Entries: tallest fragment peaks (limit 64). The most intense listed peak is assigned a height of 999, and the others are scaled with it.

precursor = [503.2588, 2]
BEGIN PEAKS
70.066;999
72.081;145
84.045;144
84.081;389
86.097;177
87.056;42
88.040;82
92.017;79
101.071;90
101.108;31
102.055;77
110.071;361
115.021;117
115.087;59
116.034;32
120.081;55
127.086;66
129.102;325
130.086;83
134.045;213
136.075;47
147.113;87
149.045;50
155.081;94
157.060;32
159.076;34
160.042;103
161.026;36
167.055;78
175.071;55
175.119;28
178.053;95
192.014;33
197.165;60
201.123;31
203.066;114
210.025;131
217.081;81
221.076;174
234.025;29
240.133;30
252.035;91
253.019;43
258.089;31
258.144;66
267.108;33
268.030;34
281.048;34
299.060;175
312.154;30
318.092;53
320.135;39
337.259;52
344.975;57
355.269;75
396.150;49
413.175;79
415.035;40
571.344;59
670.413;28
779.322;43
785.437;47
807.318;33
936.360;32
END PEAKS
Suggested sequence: KLISEVDSD (99%)
Molecular formula: C42H72N10O18
Precursor mass error: +0.4 ppm
Protein match: Calmodulin-like protein 5 (CALML5, Q9NZT1)
Taxon: Homo sapiens
Measured neutral mass: 1004.503 Da
Specificity: one end was not made by the enzyme
Stretches of unproven order: K1-I3, S4-E5
Annotated peaks:
ion	m/z
V immonium	72.081
E-H2O immonium	84.045
K-NH3 immonium	84.081
L/I immonium	86.097
D immonium	88.040
a1+	101.108
E immonium	102.055
y1-H2O+	116.034
y1+	134.045
y2-H2O+	203.066
y2+	221.076
y3-H2O+	318.092
b3-H2O+	337.259
b3+	355.269
b5+	571.344
b6+	670.413
b7+	785.437

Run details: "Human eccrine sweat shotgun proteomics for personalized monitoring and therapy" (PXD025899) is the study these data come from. Organism(s): Homo sapiens. Sample conditions: material: eccrine sweat; clinical group: healthy. The digesting enzyme was trypsin. The peptides were measured on Q Exactive Plus. Peaks come from MaxQuant's processed lists, in which most multiply charged fragments are given as 1+.